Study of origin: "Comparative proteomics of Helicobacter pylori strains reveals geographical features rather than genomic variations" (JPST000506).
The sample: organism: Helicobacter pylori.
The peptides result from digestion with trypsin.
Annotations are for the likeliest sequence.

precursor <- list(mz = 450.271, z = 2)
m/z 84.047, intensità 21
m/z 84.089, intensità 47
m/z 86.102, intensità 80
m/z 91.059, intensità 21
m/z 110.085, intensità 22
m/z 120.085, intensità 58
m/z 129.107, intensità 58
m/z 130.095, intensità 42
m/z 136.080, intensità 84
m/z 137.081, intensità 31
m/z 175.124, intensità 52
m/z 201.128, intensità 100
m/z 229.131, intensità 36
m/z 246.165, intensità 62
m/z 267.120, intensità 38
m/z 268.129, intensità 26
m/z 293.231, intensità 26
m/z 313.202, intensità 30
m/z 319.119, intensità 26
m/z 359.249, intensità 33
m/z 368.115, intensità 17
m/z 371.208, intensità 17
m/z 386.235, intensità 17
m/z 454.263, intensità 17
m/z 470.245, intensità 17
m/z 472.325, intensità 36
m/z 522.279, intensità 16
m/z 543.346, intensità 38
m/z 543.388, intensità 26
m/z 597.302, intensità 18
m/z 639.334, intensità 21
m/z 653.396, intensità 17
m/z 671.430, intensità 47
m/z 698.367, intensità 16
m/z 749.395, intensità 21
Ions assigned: 175.124 = y1; 246.165 = y2; 359.249 = y3; 472.325 = y4; 543.346 = y5; 671.430 = y6; 229.131 = y2-NH3; 201.128 = a2; 84.047 = imm. Q-NH3
Best hit: DIQALIAR, probability 0.99
PTMs: none | Chemical formula: C39H70N12O12 | Backbone bonds with an ion: 6 of 7 | Precursor neutral mass: 898.527 Da | Residues the ladder does not order: D1-I2